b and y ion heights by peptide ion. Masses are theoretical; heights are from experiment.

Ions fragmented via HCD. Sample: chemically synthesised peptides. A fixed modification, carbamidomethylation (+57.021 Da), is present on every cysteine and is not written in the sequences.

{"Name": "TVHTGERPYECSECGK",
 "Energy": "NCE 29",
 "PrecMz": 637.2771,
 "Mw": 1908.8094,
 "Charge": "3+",
 "productMz": [147.113, 201.123, 204.134, 338.182, 364.165, 391.201, 439.230, 493.208, 580.240, 643.269, 707.790, 736.301, 740.270, 773.833, 786.825, 853.849, 855.354, 869.313, 1129.429],
 "y": [5, 8, 7, 20, 11, 2, 5, 2, 2, 5, 2, 49, 4, 5, 100, 1, 77, 2, 4],
 "ion": ["y1+", "b2+", "y2+", "b3+", "y3+", "b7++", "b4+", "y4+", "y5+", "y10++", "y11++", "y12++", "y6+", "b13++", "y13++", "b14++", "y14++", "y7+", "y9+"]}

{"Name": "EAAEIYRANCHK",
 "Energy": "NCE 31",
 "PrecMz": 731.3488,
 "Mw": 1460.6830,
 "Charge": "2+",
 "productMz": [147.113, 201.087, 272.124, 284.172, 401.167, 444.202, 514.251, 531.269, 558.245, 595.790, 629.282, 631.309, 658.296, 666.828, 785.384, 833.415, 904.452, 948.447, 1018.495, 1061.531, 1178.526, 1190.573, 1261.611, 1315.585],
 "y": [34, 60, 27, 48, 41, 17, 6, 21, 15, 18, 17, 61, 84, 54, 18, 16, 11, 68, 43, 40, 100, 28, 29, 40],
 "ion": ["y1+", "b2+", "b3+", "y2+", "b4+", "y3+", "b5+", "y8++", "y4+", "y9++", "y5+", "y10++", "b11++", "y11++", "y6+", "b7+", "b8+", "y7+", "b9+", "y8+", "b10+", "y9+", "y10+", "b11+"]}

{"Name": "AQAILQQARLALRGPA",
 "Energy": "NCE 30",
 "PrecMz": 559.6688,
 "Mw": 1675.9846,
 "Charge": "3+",
 "productMz": [187.108, 200.103, 244.129, 271.140, 384.224, 462.791, 526.820, 590.849, 639.388, 647.391, 703.933, 739.452],
 "y": [1, 22, 1, 12, 2, 1, 3, 10, 1, 30, 31, 100],
 "ion": ["y2+", "b2+", "y3+", "b3+", "b4+", "y9++", "y10++", "y11++", "b12++", "y12++", "y13++", "y14++"]}

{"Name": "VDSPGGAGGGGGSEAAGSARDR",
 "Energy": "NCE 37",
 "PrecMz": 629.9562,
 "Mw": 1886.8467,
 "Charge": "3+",
 "productMz": [175.119, 290.146, 402.210, 538.758, 567.268, 595.779, 624.290, 652.801, 661.338, 688.319, 716.830, 732.375, 799.861, 803.412, 857.375],
 "y": [26, 3, 9, 4, 7, 12, 21, 77, 4, 37, 100, 2, 3, 4, 5],
 "ion": ["y1+", "y2+", "y8++", "y11++", "y12++", "y13++", "y14++", "y15++", "y6+", "y16++", "y17++", "y7+", "b20++", "y8+", "b21++"]}

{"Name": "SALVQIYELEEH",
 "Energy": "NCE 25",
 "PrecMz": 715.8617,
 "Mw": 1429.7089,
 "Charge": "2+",
 "productMz": [156.077, 159.076, 272.160, 285.119, 371.229, 410.180, 414.162, 499.287, 527.246, 530.751, 580.285, 612.372, 636.827, 656.289, 672.346, 775.435, 819.352, 904.477, 932.436, 1017.562, 1060.495, 1146.604, 1159.563, 1272.647, 1275.647],
 "y": [6, 13, 100, 7, 36, 1, 13, 16, 14, 8, 8, 14, 6, 17, 1, 3, 70, 2, 52, 1, 69, 1, 28, 4, 1],
 "ion": ["y1+", "b2+", "b3+", "y2+", "b4+", "y6++", "y3+", "b5+", "y4+", "y8++", "y9++", "b6+", "y10++", "y5+", "y11++", "b7+", "y6+", "b8+", "y7+", "b9+", "y8+", "b10+", "y9+", "y10+", "b11+"]}

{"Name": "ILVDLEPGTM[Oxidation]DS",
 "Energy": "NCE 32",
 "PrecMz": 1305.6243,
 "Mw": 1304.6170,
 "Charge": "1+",
 "productMz": [227.175, 368.112, 441.271, 469.160, 526.181, 554.355, 623.234, 683.397, 752.277],
 "y": [4, 5, 5, 3, 1, 1, 100, 2, 2],
 "ion": ["b2+", "y3+", "b4+", "y4+", "y5+", "b5+", "y6+", "b6+", "y7+"]}

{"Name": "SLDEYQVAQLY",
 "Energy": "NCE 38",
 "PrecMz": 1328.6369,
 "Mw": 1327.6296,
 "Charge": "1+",
 "productMz": [182.081, 201.123, 295.165, 316.150, 445.193, 608.256, 736.315, 835.383],
 "y": [12, 49, 4, 100, 61, 20, 8, 5],
 "ion": ["y1+", "b2+", "y2+", "b3+", "b4+", "b5+", "b6+", "b7+"]}

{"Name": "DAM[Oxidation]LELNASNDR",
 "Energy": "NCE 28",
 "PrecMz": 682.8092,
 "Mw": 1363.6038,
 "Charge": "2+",
 "productMz": [175.119, 187.071, 290.146, 334.107, 404.189, 447.191, 491.221, 562.258, 576.233, 589.777, 676.301, 689.317, 789.385, 803.360, 874.398, 918.428, 1031.512, 1178.547],
 "y": [11, 7, 5, 98, 8, 23, 33, 35, 29, 14, 81, 9, 100, 1, 6, 98, 79, 3],
 "ion": ["y1+", "b2+", "y2+", "b3+", "y3+", "b4+", "y4+", "y5+", "b5+", "y10++", "y6+", "b6+", "y7+", "b7+", "b8+", "y8+", "y9+", "y10+"]}

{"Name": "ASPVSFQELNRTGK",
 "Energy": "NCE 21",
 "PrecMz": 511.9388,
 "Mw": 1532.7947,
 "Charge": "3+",
 "productMz": [147.113, 159.076, 256.129, 344.709, 355.198, 473.259, 546.793, 575.326, 590.309, 639.844, 688.370, 731.886],
 "y": [1, 14, 1, 1, 1, 1, 2, 1, 19, 9, 100, 3],
 "ion": ["y1+", "b2+", "b3+", "y6++", "b4+", "y8++", "y9++", "y5+", "y10++", "y11++", "y12++", "y13++"]}

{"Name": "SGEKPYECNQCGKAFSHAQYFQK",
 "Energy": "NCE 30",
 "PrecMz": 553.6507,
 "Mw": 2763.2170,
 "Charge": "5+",
 "productMz": [145.061, 147.113, 274.103, 275.171, 396.182, 402.198, 422.240, 461.233, 504.749, 585.303, 605.286, 613.801, 658.630, 662.314, 684.628, 701.644, 706.359, 713.362, 727.314, 784.399, 786.375, 788.349, 791.357, 987.441, 1008.490, 1051.962],
 "y": [41, 40, 6, 11, 12, 5, 14, 15, 14, 18, 35, 26, 57, 43, 9, 13, 28, 27, 10, 26, 26, 100, 23, 9, 9, 10],
 "ion": ["b2+", "y1+", "b3+", "y2+", "b7++", "b4+", "y3+", "y7++", "y8++", "y4+", "y15+++", "y10++", "y16+++", "b6+", "b18+++", "y17+++", "y12++", "y5+", "b19+++", "y6+", "y13++", "y19+++", "b7+", "y16++", "y8+", "y17++"]}

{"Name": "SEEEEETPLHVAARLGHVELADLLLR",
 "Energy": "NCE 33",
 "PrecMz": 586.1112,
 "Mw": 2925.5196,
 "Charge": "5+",
 "productMz": [175.119, 217.082, 288.203, 315.203, 346.124, 401.287, 475.167, 514.371, 582.684, 604.210, 628.371, 629.398, 666.065, 698.416, 700.435, 732.099, 775.113, 788.470, 813.519, 818.127, 823.989, 873.523, 942.052, 942.562, 998.594, 1041.630, 1047.121],
 "y": [32, 100, 33, 2, 16, 53, 3, 65, 3, 3, 51, 77, 11, 54, 62, 25, 7, 9, 37, 11, 50, 46, 24, 57, 5, 6, 6],
 "ion": ["y1+", "b2+", "y2+", "y5++", "b3+", "y3+", "b4+", "y4+", "y16+++", "b5+", "y17+++", "y5+", "y18+++", "y19+++", "y6+", "y20+++", "y21+++", "y14++", "y7+", "y22+++", "y15++", "y16++", "y17++", "y8+", "y18++", "y9+", "y19++"]}

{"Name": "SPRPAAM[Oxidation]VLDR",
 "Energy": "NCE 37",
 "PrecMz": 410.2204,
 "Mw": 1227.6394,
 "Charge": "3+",
 "productMz": [171.100, 175.119, 185.092, 202.119, 219.627, 255.145, 290.146, 290.664, 341.193, 364.181, 403.230, 438.246, 502.298, 509.283, 571.311, 580.320, 649.334, 720.371, 727.356, 791.408],
 "y": [2, 85, 2, 1, 3, 5, 26, 5, 25, 1, 65, 2, 47, 44, 1, 100, 2, 1, 10, 1],
 "ion": ["b3++", "y1+", "b2+", "y3++", "b4++", "b5++", "y2+", "b6++", "b3+", "b7++", "y3+", "b4+", "y4+", "b5+", "y10++", "b6+", "y5+", "y6+", "b7+", "y7+"]}

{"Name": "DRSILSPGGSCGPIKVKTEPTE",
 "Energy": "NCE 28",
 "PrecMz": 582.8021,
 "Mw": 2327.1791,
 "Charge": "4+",
 "productMz": [148.060, 249.108, 293.171, 336.687, 346.161, 359.167, 466.258, 472.251, 475.203, 542.287, 552.947, 581.958, 585.336, 657.347, 672.367, 679.853, 704.346, 723.369, 751.880, 780.390, 803.415, 828.917, 872.433],
 "y": [12, 3, 1, 7, 7, 1, 1, 13, 1, 1, 100, 9, 25, 2, 37, 1, 1, 2, 6, 22, 1, 32, 5],
 "ion": ["y1+", "y2+", "b5++", "b6++", "y3+", "b3+", "y8++", "b4+", "y4+", "b16+++", "y16+++", "y17+++", "b5+", "y19+++", "b6+", "y12++", "y6+", "y13++", "y14++", "y15++", "y7+", "y16++", "y17++"]}